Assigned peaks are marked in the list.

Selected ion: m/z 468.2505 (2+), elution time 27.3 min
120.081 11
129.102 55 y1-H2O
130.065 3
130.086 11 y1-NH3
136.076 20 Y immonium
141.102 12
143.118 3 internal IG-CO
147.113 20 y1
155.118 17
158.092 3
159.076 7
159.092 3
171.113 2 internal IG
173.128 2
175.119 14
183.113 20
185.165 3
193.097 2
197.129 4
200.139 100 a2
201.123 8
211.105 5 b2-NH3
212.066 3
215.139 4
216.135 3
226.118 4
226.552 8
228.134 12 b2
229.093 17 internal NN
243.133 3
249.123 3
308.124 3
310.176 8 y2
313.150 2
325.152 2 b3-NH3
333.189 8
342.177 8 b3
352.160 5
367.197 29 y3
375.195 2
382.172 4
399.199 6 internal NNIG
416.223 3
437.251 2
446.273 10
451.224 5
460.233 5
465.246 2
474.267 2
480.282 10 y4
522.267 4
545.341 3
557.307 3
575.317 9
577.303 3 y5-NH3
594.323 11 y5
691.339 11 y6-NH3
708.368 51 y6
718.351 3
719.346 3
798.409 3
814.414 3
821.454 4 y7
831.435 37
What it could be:
  NINNIGYK: 99%
Molecular formula: C41H66N12O13
Share of listed intensity explained: 60%
Species: Fervidobacterium pennivorans
Precursor neutral mass: 934.486 Da
Order taken from the database: none

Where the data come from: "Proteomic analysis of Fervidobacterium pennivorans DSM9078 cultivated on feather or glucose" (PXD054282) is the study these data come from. Organism(s): Fervidobacterium pennivorans DSM 9078. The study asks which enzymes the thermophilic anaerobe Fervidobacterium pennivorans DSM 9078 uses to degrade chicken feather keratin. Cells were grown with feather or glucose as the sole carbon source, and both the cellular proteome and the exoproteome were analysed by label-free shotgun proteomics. Conditions of this sample: strain: DSM 9078; genome: CP003260. Proteins were digested with trypsin. Note that the instrument was Orbitrap Exploris 480.